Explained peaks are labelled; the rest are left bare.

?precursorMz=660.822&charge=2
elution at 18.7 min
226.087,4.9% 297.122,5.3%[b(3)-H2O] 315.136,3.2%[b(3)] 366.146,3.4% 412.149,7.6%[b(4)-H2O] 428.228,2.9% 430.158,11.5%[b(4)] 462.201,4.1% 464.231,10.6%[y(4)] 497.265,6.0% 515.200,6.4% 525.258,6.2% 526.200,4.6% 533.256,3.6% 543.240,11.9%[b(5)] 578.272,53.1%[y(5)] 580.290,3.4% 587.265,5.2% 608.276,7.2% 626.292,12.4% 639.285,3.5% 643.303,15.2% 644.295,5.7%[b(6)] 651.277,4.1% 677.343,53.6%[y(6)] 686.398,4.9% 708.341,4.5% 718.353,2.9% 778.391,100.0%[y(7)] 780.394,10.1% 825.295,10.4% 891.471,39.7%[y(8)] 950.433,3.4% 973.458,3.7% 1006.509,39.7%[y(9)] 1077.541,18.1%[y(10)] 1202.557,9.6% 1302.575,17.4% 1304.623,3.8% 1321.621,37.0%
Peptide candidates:
1. ENADITVNMTGR, probability 90%
PTMs: none
Elemental formula: C52H89N17O21S
Theoretical neutral mass: 1319.6140 Da
Cleavages seen: 7 of 11

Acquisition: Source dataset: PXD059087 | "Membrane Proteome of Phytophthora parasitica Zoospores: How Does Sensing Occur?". The analysed material came from Phytophthora nicotianae. Conditions of this sample: material: zoospore cell body membrane fraction; time: zoospore stage; medium: V8 liquid medium, then 2% water agar for 7 days, zoospores released in water; extract: membrane-enriched (Mem-PER), SDS-PAGE gel band in-gel tryptic digest. For digestion, trypsin was used. The peptides were measured on timsTOF Pro.